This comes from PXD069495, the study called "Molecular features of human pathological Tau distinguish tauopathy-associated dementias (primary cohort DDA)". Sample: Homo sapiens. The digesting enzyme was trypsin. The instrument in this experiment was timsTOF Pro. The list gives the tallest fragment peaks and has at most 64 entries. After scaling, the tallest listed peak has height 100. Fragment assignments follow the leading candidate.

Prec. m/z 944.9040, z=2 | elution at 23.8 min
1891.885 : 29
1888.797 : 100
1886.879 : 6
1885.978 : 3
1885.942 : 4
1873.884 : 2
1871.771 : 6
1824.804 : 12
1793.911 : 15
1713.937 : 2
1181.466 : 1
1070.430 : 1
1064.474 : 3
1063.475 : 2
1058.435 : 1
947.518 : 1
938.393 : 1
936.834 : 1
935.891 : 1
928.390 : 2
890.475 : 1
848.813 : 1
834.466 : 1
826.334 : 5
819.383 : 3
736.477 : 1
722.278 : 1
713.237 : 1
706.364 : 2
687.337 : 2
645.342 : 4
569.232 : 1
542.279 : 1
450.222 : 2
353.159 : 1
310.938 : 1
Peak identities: [(353.16, "b3"), (569.23, "b5"), (645.34, "y6"), (819.38, "y7"), (826.33, "b7"), (935.89, "p-H2O²⁺"), (1063.48, "y9"), (1070.43, "b9"), (1888.80, "p")]
First choice: HSQTDQEPM[Oxidation]C[Propionamide]PVGMNK (prob. 90%)
Mods: oxidation on M9 and propionamide on C10; Chemical formula: C75H121N23O28S3; Calculated monoisotopic mass: 1887.7914 Da; Mass error: +1.1 ppm; Intensity explained: 53%; Bond coverage: 5 of 15; Taxon: Homo sapiens; Observed mass: 1887.793 Da; Residues the ladder does not order: H1-Q3, T4-D5, Q6-E7, P8-M9, P11-K16